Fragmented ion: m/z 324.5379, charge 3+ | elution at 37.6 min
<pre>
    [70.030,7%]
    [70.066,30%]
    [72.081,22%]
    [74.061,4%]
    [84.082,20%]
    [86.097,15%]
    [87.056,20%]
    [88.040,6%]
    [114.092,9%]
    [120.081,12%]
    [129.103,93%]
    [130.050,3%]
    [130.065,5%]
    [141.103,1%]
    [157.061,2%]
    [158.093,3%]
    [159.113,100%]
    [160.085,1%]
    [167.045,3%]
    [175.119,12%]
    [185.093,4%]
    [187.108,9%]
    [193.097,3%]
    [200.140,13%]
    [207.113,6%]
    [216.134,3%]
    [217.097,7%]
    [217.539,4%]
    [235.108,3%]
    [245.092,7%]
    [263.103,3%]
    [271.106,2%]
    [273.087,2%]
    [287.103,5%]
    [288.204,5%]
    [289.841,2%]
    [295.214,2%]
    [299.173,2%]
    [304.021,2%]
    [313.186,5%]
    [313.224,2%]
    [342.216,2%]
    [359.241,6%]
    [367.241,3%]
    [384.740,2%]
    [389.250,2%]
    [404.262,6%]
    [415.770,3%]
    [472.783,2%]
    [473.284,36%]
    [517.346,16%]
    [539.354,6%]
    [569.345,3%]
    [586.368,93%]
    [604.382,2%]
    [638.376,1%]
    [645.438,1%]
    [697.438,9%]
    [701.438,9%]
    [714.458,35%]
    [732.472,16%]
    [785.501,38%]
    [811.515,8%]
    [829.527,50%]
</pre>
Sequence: SVAKLNALR
Confidence: confident, 99%
Modified residues: none
Molecular formula: C42H78N14O12
Calculated mass: 970.5924 Da
Backbone bonds with an ion: 7 of 8
Protein: Influenza virus NS1A-binding protein (IVNS1ABP, Q9Y6Y0)
Protein positions: 18-26
Species: Homo sapiens
Residues the ladder does not order: S1-V2
Ion assignments: 72.081 is imm. V, 84.082 is imm. K-NH3, 86.097 is imm. L/I, 87.056 is imm. N, 158.093 is y_1-NH3, 159.113 is a_2, 175.119 is y_1, 187.108 is b_2, 200.140 is int. AK, 288.204 is y_2, 299.173 is int. LNA, 313.224 is int. AKL, 342.216 is y_3-NH3, 359.241 is y_3, 384.740 is y_7-NH3++, 473.284 is y_4, 569.345 is y_5-NH3, 586.368 is y_5, 697.438 is y_6-NH3, 714.458 is y_6, 785.501 is y_7

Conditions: The sample was sourced from Homo sapiens. The sample: extract: MHC class I immunoprecipitated peptides. Protease treatment was omitted before the peptides were measured. The instrument used was orbitrap.